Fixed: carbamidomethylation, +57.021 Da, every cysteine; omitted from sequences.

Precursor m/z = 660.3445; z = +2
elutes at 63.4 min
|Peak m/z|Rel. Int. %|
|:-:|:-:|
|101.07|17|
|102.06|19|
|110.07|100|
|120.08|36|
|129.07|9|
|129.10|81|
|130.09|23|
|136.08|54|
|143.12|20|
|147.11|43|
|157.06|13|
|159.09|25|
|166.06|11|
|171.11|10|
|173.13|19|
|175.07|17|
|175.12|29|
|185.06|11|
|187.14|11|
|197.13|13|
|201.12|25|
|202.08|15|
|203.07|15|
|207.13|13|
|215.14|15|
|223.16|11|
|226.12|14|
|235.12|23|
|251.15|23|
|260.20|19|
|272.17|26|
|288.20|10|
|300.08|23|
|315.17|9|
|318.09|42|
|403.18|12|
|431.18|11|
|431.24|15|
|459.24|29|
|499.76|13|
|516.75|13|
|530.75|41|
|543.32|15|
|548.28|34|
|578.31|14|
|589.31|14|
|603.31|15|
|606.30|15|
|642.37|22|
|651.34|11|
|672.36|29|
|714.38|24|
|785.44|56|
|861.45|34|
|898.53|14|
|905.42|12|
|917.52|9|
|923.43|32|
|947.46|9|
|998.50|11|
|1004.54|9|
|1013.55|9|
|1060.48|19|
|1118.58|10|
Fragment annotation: 101.07 -> Q immonium, 102.06 -> E immonium, 110.07 -> H immonium, 120.08 -> F immonium, 129.10 -> y_1-H2O, 130.09 -> y_1-NH3, 147.11 -> y_1, 197.13 -> a_2, 260.20 -> y_2, 431.24 -> a_4, 459.24 -> b_4, 499.76 -> y_8^2, 530.75 -> b_9^2, 548.28 -> y_9^2, 578.31 -> a_5, 606.30 -> b_5, 651.34 -> precursor-H2O^2, 714.38 -> y_6, 861.45 -> y_7, 905.42 -> b_8-H2O, 923.43 -> b_8, 998.50 -> y_8, 1060.48 -> b_9
Best candidate: [-17.0265]-QLPHFTSEHIK (near certain, 99%)
Modifications: cyclisation to pyroglutamate on the N-terminus
Chemical formula: C61H90N16O17
Matched intensity: 47%
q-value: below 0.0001
From protein: U5 small nuclear ribonucleoprotein 200 kDa helicase (SNRNP200, O75643)
Observed mass: 1318.674 Da

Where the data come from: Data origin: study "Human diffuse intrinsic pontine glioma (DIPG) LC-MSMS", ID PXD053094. The sample under study is from Homo sapiens. Sample conditions: material: anti-Flag immunoprecipitate from whole-cell lysate; extract: Flag affinity pull-down, SDS-PAGE gel bands. The proteins were cleaved with trypsin. The peptide ions were fragmented by HCD; the mass spectrometer was Q Exactive HF.